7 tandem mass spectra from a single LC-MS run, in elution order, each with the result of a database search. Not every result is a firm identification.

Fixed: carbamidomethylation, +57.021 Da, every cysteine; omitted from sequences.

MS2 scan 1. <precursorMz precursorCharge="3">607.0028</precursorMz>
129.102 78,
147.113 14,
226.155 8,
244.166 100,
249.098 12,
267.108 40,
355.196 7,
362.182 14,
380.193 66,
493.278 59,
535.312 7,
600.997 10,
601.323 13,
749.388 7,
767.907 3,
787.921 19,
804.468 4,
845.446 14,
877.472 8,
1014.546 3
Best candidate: KGVTVGYVHKNYVEPK isolated at M+1
Confidence in the match: good
What each peak is: y1-H2O = 129.10, y1 = 147.11, y2-H2O = 226.16, y2 = 244.17, y3-H2O = 355.20, b10 2+ = 535.31, precursor-NH3 3+ = 601.00, y6 = 749.39, b14 2+ = 787.92, b8 = 804.47, y15 2+ = 845.45, y7 = 877.47, y8 = 1014.55

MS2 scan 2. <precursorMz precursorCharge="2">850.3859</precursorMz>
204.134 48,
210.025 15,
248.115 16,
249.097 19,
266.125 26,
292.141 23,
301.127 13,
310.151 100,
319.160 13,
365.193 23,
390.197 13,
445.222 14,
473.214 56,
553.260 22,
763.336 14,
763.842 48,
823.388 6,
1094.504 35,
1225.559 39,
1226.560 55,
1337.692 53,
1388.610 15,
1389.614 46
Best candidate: ATHYMGDVAAQYADGK isolated at M+2
Confidence in the match: firm
What each peak is: y2 = 204.13, b3-H2O = 292.14, int HY = 301.13, b3 = 310.15, y3 = 319.16, y4 = 390.20, b4 = 473.21, y5 = 553.26, y14 2+ = 763.34, y14 2+ M+1 = 763.84, y8 = 823.39, y11 = 1094.50, y12 = 1225.56, y12 M+1 = 1226.56, y13 = 1388.61, y13 M+1 = 1389.61

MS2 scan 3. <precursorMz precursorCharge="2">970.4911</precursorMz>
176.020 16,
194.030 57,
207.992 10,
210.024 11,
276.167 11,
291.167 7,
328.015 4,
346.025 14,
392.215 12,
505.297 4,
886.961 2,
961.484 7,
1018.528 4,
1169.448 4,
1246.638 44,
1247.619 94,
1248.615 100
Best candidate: KGIYCANLGGGQVDITSGK isolated at M+2
Confidence in the match: good
What each peak is: y3 = 291.17, y4 = 392.22, y5 = 505.30, y10 = 961.48, y11 = 1018.53

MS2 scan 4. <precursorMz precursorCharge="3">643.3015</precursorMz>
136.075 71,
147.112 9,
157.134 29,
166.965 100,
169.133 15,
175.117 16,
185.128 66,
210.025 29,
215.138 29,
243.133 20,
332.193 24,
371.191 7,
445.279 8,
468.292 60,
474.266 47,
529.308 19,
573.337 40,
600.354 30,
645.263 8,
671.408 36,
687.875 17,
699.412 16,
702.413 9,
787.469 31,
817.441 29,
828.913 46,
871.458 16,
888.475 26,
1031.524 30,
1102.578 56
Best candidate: QDSWQYTEADGTVLGQK isolated at M+2
Confidence in the match: good
What each peak is: immonium Y = 136.08, y1 = 147.11, y3 = 332.19, y4 = 445.28, b5 = 645.26, y7 = 702.41, y8 = 817.44, y9-NH3 = 871.46, y9 = 888.48

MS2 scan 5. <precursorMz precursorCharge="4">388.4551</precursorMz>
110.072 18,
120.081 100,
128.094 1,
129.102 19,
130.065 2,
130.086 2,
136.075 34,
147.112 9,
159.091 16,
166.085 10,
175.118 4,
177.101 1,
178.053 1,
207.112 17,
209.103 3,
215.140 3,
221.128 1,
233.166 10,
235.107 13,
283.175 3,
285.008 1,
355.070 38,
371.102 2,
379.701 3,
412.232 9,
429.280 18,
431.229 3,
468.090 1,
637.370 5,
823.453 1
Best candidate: AYLTFMWAHPGKK isolated at M+1
Confidence in the match: good
What each peak is: immonium H = 110.07, immonium F = 120.08, y1-H2O = 129.10, y1-NH3 = 130.09, immonium Y = 136.08, y1 = 147.11, immonium W = 159.09, a2 = 207.11, int AH = 209.10, int LT = 215.14, b2 = 235.11, int PGK = 283.18, y7 2+ = 412.23, y4 = 429.28, b4-H2O = 431.23, y6 = 637.37, y7 = 823.45

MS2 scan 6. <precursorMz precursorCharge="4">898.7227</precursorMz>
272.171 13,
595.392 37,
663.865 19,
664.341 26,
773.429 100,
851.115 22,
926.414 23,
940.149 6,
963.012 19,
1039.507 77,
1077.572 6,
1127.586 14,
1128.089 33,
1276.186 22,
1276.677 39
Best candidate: KFTDETFGLPTVTDILQELDKPGRDPRPEFK isolated at M+2
Confidence in the match: tentative
What each peak is: y11 2+ = 663.87, y6 = 773.43, y22 3+ = 851.12, b8 = 926.41, y16 2+ = 963.01, b9 = 1039.51, y19 2+ = 1127.59, y19 2+ M+1 = 1128.09, y22 2+ = 1276.19, y22 2+ M+1 = 1276.68

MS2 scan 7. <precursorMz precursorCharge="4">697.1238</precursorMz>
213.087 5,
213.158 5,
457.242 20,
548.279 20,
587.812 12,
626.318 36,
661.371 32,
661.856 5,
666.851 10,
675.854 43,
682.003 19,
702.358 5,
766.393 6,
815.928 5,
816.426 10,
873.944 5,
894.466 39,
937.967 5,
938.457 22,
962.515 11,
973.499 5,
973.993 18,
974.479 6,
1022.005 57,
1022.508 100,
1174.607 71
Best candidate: KLAEEHSVPPYVIFPDSTLLEMLR isolated at M+1
Confidence in the match: good
What each peak is: int PD = 213.09, int VI = 213.16, int VPPY = 457.24, y4 = 548.28, y10 2+ = 587.81, b11 2+ = 626.32, y5 = 661.37, b12-H2O 2+ = 666.85, b12 2+ = 675.85, b8 = 894.47, y8 = 962.52, b9-H2O = 973.50, b9-NH3 = 974.48, y10 = 1174.61

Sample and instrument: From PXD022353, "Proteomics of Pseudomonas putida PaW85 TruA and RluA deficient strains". The sample derives from Pseudomonas putida KT2440. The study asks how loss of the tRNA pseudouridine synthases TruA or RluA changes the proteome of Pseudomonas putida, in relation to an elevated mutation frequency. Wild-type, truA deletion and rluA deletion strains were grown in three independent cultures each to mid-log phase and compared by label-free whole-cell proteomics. Sample conditions: strain: PaW85 (KT2440 isogenic); material: whole cells; genotype: truA deletion; medium: M9 glucose + casamino acids; time: mid-log phase. Digestion of the proteins employed trypsin. The spectra were recorded on LTQ Orbitrap XL.